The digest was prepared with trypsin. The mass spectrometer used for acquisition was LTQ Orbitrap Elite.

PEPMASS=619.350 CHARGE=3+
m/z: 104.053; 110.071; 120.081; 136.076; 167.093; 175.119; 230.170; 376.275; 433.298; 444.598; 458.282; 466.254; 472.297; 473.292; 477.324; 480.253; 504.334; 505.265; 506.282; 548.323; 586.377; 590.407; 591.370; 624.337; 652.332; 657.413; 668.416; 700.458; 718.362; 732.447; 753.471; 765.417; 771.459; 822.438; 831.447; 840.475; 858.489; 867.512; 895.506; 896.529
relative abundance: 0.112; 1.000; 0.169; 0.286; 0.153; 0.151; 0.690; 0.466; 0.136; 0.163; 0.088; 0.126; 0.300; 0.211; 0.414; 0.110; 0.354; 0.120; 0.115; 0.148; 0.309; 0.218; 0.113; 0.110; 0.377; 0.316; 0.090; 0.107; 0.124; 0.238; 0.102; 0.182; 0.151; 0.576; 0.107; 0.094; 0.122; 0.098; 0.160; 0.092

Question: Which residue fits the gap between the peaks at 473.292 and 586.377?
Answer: It works out to 113.085, which fits leucine or isoleucine (L/I) (residue mass 113.084).

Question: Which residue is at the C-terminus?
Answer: It is lysine (K).

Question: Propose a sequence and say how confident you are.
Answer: [TMT6plex]-TAAIANSMNYLTK[TMT6plex] (confidence 0.99)

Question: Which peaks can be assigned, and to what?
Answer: y1 (376.275), y2 (477.324), y3 (590.407), y4 (753.471), y5 (867.512), b3 (473.292), b4 (586.377), b5 (657.413), b6 (771.459), b7 (858.489), b7-H2O (840.475), Imm-M (104.053), Imm-Y (136.076), whole tag (230.170)